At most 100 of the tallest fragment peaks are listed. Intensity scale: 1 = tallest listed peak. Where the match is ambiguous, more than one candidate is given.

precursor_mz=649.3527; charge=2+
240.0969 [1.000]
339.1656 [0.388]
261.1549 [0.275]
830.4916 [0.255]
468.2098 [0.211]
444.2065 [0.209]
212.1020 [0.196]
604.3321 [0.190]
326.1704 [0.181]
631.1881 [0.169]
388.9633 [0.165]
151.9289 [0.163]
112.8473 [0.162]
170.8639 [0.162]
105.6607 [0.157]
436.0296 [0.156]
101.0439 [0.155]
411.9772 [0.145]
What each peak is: y2 +NK = 261.1549 | y5 +ETL = 604.3321 | y7 +LI = 830.4916 | b2 +[+27.9949]-NP = 240.0969 | b3 +V = 339.1656 | b4 +E = 468.2098 | a2 = 212.1020 | internal PVE = 326.1704
Potential peptides:
1) [+27.9949]-NPVELIETLNK (prob. 90%)
Modified residues: formylation on the N-terminus
Formula: C57H96N14O20
Theoretical neutral mass: 1296.6925 Da
Precursor mass error: -1.3 ppm
Intensity explained: 62%
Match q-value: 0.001
Protein: Ribosomal protein L1 family protein (DDB_G0267850, Q55G29)
Residues: 189-199
Organism: Dictyostelium discoideum
Neutral mass: 1296.691 Da
Order not shown by the fragments: N1-P2, E7-L9, N10-K11

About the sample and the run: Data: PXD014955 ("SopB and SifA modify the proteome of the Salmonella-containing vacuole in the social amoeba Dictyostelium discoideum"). The study's record names Dictyostelium discoideum and Salmonella enterica subsp. enterica serovar Typhimurium str. 14028S. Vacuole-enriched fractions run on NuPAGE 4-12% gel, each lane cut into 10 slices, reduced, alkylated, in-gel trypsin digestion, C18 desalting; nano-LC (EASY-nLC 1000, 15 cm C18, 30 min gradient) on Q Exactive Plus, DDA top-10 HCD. The sample: fraction: gel slice 4. The peptides come from proteins digested with trypsin. Ions fragmented via HCD.